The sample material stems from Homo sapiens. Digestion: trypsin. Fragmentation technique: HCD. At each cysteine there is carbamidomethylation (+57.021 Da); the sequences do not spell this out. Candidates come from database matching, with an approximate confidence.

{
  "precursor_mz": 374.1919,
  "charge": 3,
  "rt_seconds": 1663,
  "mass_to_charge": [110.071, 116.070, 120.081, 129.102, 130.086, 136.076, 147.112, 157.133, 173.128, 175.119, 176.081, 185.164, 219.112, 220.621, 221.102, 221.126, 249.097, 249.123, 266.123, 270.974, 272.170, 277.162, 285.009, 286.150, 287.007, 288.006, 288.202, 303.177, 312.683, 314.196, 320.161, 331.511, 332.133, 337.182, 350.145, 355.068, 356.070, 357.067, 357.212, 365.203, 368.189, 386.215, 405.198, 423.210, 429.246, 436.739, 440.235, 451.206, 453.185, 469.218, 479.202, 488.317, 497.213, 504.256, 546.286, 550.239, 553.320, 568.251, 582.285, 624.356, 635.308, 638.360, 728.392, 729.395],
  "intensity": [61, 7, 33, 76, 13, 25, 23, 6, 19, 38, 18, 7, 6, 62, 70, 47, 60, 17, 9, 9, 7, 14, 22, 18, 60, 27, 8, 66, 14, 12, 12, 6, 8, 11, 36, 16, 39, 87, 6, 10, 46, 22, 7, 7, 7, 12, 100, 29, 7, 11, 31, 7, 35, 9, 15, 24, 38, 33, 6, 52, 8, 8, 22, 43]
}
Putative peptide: (pyro)-QHTFALHQR (99%)
Molecular formula: C50H73N17O13
Calculated monoisotopic mass: 1119.5574 Da
Intensity explained: 60%
Backbone bonds with an ion: 8 of 8
Source protein: Mastermind-like protein 1 (MAML1, Q92585)
Protein positions: 54-62
Species: Homo sapiens
Precursor neutral mass: 1119.554 Da
Order taken from the database: none
Ions assigned:
y3 440.24
a2 221.10
y2 303.18
y3++ 220.62
immonium H 110.07
b2 249.10
y5 624.36
int(TF-CO) 221.13
parent-H2O+++ 368.19
y4 553.32
y1 175.12
b3 350.15
b4 497.21
b5 568.25
immonium F 120.08
b4-H2O 479.20
b5-H2O 550.24
y6++ 386.22
y2-NH3 286.15
int(TF) 249.12
y4++ 277.16
y5++ 312.68
int(TFA) 320.16
y7++ 436.74
y8+++ 337.18
a4 469.22
int(HQ) 266.12
b3-H2O 332.13
y3-NH3 423.21
int(FA) 219.11